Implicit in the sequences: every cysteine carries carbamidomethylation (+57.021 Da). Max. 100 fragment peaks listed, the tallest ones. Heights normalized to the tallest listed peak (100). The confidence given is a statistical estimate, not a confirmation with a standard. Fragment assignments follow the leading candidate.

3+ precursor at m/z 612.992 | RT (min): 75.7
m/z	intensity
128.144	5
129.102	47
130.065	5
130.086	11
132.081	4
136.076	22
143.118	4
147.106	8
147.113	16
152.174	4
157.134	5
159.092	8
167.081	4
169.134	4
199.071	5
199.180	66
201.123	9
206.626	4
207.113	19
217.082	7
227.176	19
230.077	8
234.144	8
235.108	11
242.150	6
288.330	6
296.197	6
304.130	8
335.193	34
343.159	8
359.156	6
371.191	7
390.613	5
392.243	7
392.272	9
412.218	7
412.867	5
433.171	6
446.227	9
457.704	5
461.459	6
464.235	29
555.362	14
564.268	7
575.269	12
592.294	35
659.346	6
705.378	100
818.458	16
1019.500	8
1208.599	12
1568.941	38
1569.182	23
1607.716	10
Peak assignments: y1 = 147.113, y2 = 234.144, y3 = 335.193, y4 = 464.235, y5 = 592.294, y6 = 705.378, y7 = 818.458, b2 = 227.176, b9 = 1019.500, y1-H2O = 129.102, y1-NH3 = 130.086, y4-H2O = 446.227, y5-NH3 = 575.269, b3-H2O = 296.197, b6-H2O = 659.346, a2 = 199.180, SE-H2O internal = 199.071, IS internal = 201.123, SF-CO internal = 207.113, SE internal = 217.082, ND internal = 230.077, SF internal = 235.108, IQ internal = 242.150, LND internal = 343.159, QET internal = 359.156, IQE internal = 371.191
Top hit: IISFSELNDIIQETSK, probability 0.99
Modifications: none
Share of listed intensity explained: 67%
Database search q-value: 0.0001
From protein: Subfamily M3A non-peptidase homologue (M03 family) (A0A3Q0KT12)
Taxon: Schistosoma mansoni
Residues whose order the peaks leave open: S3-D9

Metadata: The sample was sourced from Schistosoma mansoni. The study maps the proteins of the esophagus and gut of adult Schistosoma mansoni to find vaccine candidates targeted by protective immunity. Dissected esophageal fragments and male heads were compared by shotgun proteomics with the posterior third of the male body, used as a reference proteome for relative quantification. Experimental condition: material: esophageal fragment; time: adult, 45 days after mouse infection. The proteins were cleaved with trypsin.